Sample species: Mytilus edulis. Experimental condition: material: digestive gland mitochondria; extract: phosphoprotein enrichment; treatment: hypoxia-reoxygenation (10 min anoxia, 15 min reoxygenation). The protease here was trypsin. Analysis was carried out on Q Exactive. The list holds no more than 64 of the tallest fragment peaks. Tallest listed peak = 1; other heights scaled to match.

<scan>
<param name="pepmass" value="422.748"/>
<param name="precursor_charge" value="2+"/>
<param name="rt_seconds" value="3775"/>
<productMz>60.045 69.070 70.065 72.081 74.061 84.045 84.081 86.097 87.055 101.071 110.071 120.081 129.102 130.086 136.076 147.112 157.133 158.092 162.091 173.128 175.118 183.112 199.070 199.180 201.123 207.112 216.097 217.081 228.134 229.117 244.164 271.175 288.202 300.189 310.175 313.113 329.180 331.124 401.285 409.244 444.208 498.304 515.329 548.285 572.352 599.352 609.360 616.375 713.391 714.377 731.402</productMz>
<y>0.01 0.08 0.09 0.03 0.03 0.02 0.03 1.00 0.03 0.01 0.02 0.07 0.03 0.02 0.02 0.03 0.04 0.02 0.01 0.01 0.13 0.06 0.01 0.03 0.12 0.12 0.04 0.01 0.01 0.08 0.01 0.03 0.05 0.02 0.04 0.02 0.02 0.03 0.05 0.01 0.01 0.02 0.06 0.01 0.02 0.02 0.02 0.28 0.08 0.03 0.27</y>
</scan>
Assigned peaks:
- immonium L/I, 86.097
- y5, 616.375
- y6, 731.402
- y1, 175.118
- a2, 201.123
- b2, 229.117
- y6-H2O, 713.391
- y4, 515.329
- y2, 288.202
- y3, 401.285
- internal TN, 216.097
- immonium T, 74.061
- y6-NH3, 714.377
- y2-NH3, 271.175
- immonium N, 87.055
- internal DTN, 331.124
- internal TNI, 329.180
- y1-NH3, 158.092
- y4-NH3, 498.304
- internal DTN-H2O, 313.113
- y5-NH3, 599.352
- b4, 444.208
- internal NI, 228.134
- internal DT, 217.081
- internal DT-H2O, 199.070
Putative IDs:
1) IDTNILR (almost certain)
Modified residues: none
Formula: C36H65N11O12
Neutral mass: 843.481 Da
Order not shown by the fragments: none